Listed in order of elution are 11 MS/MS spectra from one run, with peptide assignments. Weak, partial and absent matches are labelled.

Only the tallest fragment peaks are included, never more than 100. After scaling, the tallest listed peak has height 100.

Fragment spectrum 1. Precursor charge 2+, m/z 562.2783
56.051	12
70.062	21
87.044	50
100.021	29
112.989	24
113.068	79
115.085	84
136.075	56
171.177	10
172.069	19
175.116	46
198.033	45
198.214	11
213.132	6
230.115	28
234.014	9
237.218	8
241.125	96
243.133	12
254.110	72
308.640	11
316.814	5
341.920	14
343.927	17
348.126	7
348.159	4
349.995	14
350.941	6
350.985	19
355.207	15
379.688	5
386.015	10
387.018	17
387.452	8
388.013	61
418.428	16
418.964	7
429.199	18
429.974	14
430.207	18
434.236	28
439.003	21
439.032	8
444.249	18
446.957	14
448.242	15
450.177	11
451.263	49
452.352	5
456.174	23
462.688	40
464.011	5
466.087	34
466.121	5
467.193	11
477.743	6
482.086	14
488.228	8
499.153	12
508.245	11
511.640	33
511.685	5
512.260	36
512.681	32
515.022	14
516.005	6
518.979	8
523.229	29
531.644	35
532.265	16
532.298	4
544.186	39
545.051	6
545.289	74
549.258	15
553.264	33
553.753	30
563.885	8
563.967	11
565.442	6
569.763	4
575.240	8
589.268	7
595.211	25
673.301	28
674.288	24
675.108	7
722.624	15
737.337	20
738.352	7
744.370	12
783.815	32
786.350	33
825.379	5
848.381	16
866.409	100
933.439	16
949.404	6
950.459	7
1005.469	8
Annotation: nothing assigned
Candidate sequences: unknown

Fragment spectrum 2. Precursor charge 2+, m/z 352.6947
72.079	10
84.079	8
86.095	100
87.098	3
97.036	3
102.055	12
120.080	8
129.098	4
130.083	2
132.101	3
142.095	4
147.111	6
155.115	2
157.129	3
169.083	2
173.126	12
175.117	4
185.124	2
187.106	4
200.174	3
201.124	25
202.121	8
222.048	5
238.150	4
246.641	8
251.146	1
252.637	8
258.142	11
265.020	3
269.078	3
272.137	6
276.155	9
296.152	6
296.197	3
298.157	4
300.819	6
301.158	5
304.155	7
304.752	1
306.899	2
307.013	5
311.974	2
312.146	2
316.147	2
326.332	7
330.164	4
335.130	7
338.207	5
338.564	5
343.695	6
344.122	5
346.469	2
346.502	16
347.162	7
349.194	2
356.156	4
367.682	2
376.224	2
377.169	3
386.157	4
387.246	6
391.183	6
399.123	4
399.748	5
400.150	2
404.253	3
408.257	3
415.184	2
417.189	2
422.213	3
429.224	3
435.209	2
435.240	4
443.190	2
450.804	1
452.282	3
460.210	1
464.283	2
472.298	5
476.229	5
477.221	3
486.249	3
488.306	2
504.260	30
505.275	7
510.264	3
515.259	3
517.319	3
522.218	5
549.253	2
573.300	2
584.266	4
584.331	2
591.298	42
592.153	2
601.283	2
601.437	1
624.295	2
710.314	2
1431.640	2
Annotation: nothing assigned
Candidate sequences: unknown

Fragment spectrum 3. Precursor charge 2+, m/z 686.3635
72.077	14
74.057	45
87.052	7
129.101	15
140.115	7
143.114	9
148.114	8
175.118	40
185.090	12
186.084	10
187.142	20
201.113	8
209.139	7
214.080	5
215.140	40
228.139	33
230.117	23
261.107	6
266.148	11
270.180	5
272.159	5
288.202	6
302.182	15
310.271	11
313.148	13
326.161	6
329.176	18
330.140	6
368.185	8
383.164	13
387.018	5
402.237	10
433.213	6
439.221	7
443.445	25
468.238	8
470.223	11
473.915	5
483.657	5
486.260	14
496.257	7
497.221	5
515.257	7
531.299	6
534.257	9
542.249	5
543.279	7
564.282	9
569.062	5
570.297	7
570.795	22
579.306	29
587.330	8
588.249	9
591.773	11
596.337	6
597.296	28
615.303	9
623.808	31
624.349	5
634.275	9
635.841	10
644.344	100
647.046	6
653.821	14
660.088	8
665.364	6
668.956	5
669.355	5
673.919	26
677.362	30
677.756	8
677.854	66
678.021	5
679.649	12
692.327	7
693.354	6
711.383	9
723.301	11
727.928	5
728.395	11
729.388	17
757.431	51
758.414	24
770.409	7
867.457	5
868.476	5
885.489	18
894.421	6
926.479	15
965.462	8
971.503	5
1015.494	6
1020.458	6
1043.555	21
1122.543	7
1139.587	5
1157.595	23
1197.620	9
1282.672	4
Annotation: nothing assigned
Candidate sequences: not identified

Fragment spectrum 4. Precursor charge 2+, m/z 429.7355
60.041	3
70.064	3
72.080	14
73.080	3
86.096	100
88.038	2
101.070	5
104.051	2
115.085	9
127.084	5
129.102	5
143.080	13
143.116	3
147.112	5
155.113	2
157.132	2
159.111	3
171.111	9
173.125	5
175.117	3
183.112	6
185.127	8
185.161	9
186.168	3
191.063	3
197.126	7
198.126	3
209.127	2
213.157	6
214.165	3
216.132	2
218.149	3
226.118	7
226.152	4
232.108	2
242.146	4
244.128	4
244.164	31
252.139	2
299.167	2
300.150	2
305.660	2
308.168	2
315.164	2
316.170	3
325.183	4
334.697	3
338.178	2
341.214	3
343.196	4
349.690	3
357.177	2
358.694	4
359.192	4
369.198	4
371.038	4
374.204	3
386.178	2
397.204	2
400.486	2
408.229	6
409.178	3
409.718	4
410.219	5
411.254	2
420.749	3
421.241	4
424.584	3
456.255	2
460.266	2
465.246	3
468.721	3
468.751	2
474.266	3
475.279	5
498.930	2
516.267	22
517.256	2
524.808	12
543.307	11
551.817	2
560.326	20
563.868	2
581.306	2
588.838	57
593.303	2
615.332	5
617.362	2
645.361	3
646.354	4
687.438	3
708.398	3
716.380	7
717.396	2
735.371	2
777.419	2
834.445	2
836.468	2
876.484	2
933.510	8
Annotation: nothing assigned
Candidate sequences: no reliable match

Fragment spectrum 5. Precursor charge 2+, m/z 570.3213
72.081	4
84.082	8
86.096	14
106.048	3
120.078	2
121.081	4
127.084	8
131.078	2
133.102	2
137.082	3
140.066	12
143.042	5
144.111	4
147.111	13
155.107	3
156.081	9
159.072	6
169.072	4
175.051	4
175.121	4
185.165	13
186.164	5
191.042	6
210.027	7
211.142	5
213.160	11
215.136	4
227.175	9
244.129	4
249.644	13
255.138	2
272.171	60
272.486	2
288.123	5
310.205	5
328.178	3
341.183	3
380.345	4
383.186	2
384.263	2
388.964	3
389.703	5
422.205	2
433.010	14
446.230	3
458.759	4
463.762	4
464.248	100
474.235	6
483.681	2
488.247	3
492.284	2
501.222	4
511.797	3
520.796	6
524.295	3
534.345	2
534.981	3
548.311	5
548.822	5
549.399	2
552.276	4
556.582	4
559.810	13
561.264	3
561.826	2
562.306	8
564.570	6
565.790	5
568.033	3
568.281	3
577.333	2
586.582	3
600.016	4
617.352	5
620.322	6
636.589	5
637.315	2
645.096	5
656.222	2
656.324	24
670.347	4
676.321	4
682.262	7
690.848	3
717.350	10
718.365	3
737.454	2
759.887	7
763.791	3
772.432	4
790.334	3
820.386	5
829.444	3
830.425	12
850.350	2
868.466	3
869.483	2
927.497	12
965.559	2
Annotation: y1 = 175.121, y2 = 272.171, y4 = 474.235, y7 = 717.350, y8 = 830.425, y9 = 927.497, y9²⁺ = 464.248, y10²⁺ = 520.796, b2 = 213.160, b9 = 868.466, a2 = 185.165, internal GSV = 244.129, imm. V = 72.081, imm. L/I = 86.096
Candidate sequences:
1) VLPLGSVSDPR: 75%
2) anything else: 25%

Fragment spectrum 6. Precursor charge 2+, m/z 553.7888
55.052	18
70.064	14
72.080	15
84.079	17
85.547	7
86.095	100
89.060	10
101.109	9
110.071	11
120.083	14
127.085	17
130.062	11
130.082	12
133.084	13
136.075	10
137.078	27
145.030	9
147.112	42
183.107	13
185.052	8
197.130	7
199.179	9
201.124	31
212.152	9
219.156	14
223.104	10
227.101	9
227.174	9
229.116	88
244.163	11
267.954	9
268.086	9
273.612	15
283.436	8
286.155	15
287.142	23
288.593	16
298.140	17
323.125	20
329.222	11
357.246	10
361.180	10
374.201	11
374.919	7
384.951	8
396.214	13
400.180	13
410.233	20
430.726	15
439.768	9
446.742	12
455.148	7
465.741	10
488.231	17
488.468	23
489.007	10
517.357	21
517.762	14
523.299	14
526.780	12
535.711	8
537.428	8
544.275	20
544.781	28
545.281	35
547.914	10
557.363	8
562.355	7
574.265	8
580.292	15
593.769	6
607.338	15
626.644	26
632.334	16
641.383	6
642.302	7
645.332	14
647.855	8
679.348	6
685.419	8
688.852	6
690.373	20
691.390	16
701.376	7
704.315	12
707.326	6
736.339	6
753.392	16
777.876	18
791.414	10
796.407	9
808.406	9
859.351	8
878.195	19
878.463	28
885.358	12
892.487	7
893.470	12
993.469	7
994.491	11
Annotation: y1 = 147.112, y2 = 244.163, y3 = 357.246, y6 = 690.373, y7 = 791.414, y7²⁺ = 396.214, y8 = 878.463, y9 = 993.469, b2 = 229.116, y8-H2O²⁺ = 430.726, y9-H2O²⁺ = 488.231, b3-H2O = 298.140, a2 = 201.124, parent-H2O²⁺ = 544.781, parent-NH3²⁺ = 545.281, imm. P = 70.064, imm. K-NH3 = 84.079, imm. L/I = 86.095
Candidate sequences:
1) LDSTGFELPK: 65%
2) anything else: 35%

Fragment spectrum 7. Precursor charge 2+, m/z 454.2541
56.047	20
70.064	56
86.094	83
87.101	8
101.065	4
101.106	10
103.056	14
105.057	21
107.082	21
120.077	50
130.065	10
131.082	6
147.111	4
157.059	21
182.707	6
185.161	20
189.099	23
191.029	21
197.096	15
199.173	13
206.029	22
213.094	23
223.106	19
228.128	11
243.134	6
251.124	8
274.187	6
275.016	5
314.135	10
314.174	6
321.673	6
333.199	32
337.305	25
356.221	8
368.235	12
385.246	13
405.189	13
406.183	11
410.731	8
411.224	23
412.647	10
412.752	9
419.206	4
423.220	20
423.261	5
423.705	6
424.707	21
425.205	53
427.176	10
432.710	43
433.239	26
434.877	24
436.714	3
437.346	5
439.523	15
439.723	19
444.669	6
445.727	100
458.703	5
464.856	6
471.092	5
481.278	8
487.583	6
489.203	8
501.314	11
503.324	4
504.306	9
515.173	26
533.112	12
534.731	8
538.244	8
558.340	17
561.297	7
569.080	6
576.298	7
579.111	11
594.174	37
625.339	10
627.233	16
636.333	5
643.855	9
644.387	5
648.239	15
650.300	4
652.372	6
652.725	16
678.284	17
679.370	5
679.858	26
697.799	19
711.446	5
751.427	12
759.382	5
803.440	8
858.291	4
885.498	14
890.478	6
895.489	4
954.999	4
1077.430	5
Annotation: nothing assigned
Candidate sequences: unassigned

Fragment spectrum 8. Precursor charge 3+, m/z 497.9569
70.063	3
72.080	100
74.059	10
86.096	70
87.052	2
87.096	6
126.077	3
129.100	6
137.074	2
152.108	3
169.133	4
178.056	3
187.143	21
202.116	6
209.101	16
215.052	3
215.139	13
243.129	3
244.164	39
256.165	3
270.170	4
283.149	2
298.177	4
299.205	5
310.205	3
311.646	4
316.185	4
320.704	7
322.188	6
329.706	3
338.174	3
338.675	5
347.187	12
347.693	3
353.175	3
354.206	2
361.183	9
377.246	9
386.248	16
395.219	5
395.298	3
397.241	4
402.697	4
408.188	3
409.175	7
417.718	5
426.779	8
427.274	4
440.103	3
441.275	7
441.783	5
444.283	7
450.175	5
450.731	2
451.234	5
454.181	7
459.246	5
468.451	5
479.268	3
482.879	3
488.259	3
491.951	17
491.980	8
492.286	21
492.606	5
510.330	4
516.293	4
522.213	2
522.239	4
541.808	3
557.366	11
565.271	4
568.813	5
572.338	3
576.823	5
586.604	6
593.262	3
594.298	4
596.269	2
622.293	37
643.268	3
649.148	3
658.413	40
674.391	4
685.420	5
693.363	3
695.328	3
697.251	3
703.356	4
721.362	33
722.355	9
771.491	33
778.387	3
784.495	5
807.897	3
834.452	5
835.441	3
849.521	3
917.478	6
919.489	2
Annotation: nothing assigned
Candidate sequences: no peptide assigned

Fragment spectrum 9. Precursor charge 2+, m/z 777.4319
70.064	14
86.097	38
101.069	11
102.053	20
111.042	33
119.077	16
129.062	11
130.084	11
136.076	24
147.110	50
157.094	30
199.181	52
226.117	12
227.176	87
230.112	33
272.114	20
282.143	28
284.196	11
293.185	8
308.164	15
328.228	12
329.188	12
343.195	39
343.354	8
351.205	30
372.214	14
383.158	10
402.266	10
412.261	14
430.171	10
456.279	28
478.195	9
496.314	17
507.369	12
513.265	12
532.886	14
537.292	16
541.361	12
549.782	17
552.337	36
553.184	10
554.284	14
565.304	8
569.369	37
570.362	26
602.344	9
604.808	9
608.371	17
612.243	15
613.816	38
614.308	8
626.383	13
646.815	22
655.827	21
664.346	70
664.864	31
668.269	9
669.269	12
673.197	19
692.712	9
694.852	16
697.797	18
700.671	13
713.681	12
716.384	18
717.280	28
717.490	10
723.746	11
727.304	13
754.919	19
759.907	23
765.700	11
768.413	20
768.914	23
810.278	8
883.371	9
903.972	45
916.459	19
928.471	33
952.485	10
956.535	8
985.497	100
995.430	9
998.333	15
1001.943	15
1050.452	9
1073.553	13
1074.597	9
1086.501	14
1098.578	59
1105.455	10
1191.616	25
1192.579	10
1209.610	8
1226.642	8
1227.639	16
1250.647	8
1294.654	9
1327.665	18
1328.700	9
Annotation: nothing assigned
Candidate sequences: not identified

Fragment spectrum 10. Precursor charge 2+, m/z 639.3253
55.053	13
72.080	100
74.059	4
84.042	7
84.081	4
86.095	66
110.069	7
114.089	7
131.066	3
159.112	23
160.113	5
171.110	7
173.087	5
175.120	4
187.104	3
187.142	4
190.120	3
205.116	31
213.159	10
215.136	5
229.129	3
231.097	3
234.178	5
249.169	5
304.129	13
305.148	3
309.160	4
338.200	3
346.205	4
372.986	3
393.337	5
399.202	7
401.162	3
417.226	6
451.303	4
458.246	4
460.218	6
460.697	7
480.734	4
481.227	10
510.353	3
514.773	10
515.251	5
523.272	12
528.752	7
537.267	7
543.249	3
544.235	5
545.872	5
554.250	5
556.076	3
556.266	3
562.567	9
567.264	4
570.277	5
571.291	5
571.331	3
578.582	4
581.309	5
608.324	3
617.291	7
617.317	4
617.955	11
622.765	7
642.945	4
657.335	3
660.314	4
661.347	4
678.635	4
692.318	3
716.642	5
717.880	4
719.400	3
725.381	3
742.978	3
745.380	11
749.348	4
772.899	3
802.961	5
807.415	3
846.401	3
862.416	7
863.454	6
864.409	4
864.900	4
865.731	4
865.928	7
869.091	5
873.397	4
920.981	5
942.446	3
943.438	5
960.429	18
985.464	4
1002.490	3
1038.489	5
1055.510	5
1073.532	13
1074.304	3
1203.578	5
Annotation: y2 = 205.116, b3 = 304.129, b6 = 617.317, b8 = 846.401, b9 = 960.429, b10 = 1073.532, y2-H2O = 187.104, b4-H2O = 399.202, b9-H2O = 942.446, b9-NH3 = 943.438, b10-H2O = 1055.510, imm. V = 72.080, imm. T = 74.059, imm. L/I = 86.095
Candidate sequences:
1) MATLSLNDNIVS: 45%
2) anything else: 55%

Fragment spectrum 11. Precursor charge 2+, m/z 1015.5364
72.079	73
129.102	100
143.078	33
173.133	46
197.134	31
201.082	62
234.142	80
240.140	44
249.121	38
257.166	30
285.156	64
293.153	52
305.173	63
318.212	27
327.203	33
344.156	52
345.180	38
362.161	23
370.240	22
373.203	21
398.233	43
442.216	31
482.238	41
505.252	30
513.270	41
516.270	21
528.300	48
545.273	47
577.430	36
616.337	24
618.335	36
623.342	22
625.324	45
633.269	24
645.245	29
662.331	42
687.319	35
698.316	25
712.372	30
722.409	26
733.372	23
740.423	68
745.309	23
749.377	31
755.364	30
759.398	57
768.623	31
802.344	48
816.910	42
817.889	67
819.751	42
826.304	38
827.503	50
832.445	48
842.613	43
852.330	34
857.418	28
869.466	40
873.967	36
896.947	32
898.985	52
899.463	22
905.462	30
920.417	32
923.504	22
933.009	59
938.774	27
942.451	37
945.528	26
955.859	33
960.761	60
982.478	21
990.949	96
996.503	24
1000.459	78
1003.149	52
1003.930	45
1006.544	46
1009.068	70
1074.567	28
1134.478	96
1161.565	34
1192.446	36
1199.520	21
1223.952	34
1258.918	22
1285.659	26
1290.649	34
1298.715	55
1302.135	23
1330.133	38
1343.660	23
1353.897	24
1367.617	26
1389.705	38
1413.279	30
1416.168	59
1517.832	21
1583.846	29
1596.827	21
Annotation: nothing assigned
Candidate sequences: unknown

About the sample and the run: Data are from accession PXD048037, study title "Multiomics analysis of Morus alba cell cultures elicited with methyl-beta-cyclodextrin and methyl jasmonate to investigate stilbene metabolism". The sample derives from Morus alba. Sample details: material: suspension culture cells; extract: total protein, phenol extraction, tryptic digest. The sample was digested using trypsin. MS/MS on 6550 iFunnel Q-TOF LC/MS, fragmentation by CID.